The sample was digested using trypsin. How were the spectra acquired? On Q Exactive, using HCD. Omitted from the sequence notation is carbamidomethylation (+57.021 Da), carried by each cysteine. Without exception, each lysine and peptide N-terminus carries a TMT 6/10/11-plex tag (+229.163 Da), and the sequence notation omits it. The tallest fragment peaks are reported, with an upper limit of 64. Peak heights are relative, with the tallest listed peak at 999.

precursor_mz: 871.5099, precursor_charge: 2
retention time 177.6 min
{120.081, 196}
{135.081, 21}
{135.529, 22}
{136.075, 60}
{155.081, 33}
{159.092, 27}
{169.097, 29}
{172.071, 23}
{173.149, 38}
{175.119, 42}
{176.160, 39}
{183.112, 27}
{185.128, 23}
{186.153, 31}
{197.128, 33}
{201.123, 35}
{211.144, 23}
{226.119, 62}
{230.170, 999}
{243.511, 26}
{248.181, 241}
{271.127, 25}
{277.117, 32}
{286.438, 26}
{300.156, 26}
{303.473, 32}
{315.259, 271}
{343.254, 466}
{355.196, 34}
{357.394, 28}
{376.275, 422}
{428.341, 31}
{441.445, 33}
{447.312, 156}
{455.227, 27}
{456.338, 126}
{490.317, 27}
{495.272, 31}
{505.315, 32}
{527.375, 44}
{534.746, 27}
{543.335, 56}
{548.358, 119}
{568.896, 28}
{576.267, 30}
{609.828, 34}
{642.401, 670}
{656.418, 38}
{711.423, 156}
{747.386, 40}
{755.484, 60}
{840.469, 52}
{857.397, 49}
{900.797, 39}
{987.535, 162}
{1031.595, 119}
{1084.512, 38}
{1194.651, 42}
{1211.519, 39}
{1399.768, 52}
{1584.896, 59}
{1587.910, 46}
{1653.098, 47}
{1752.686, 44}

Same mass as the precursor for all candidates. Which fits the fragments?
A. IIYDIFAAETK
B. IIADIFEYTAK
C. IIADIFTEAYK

Candidate B: IIADIFEYTAK.

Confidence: confident
Matched peaks:
  230.17 cleaved tag
  642.40 b_4
  343.25 b_1
  376.28 y_1
  315.26 a_1
  120.08 Imm-F
  987.54 y_6
  447.31 y_2
  711.42 y_4
  456.34 b_2
  548.36 y_3
  1031.60 b_7
  755.48 b_5
  136.08 Imm-Y
  840.47 y_5
  1399.77 y_10
  527.38 b_3
  1194.65 b_8
  277.12 internal FE
  428.34 a_2
  300.16 internal IAD
  185.13 internal IA